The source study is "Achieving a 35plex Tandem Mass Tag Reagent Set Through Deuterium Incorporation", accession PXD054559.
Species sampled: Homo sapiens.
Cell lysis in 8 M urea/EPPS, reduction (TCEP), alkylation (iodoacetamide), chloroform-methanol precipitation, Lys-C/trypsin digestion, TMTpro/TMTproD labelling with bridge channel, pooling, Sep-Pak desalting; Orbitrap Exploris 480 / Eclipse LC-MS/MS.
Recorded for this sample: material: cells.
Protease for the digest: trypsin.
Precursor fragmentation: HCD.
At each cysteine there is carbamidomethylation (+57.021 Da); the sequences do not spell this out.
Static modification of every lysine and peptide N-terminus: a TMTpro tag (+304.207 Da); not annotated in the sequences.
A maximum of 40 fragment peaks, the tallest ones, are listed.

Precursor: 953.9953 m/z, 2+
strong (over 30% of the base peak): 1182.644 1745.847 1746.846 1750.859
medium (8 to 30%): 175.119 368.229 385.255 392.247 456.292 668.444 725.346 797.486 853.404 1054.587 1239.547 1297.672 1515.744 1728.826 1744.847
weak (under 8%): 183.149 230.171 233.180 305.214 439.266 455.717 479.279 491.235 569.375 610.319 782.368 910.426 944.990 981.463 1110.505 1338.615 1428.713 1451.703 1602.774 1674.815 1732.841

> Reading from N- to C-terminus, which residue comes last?
Arginine, written R.

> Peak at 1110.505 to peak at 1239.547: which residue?
It works out to 129.042, which fits glutamate (E) (residue mass 129.043).

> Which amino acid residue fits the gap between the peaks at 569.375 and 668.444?
The spacing comes out at 99.069. That corresponds to valine (V), residue mass 99.068.

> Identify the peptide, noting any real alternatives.
SSMDGAGAEEVLAPLR
Assignment confidence: very strong, 99%

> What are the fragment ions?
1182.644 [y12] | 725.346 [b4] | 175.119 [y1] | 668.444 [y6] | 368.229 [y3-NH3] | 797.486 [y7] | 385.255 [y3] | 392.247 [b1] | 1239.547 [b10] | 1054.587 [y10] | 853.404 [b6] | 1515.744 [y15] | 456.292 [y4] | 1297.672 [y13] | 981.463 [b8] | 479.279 [b2] | 1110.505 [b9] | 910.426 [b7] | 1338.615 [b11] | 569.375 [y5] | 1428.713 [y14] | 782.368 [b5] | 305.214 [intact tag] | 610.319 [b3] | 944.990 [precursor-H2O++] | 1451.703 [b12] | 439.266 [y4-NH3]

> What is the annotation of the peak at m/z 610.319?
Identity of m/z 610.319: b3 - the first 3 residues (SSM), charge 1+.